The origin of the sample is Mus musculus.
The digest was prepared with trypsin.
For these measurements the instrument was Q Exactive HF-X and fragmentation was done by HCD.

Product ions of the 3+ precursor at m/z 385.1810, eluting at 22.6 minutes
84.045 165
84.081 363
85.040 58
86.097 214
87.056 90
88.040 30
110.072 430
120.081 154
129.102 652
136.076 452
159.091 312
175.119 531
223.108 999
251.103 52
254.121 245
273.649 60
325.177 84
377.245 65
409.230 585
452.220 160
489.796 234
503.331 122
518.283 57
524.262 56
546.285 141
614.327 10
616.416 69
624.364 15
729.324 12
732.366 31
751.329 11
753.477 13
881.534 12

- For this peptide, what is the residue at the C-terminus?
  R (arginine).

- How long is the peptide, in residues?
  It has 9 residues.

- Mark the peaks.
  175.119 (y1+); 409.230 (y3+); 546.285 (y4+); 273.649 (y4++); 732.366 (y5+); 452.220 (y7++); 251.103 (b2+); 223.108 (a2+); 87.056 (imm(N)); 110.072 (imm(H)); 136.076 (imm(Y)); 159.091 (imm(W))

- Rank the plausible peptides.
  1. SYGNWHPHR (very strong)

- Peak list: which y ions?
  y1, y3, y4, y5 and y7.

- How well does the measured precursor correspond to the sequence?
  Theoretical m/z 385.1811; mass error -0.1 ppm.

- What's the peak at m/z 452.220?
  m/z: 452.220 | Ion: y7++ | Description: the last 7 residues (GNWHPHR), charge 2+

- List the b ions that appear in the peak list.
  b2.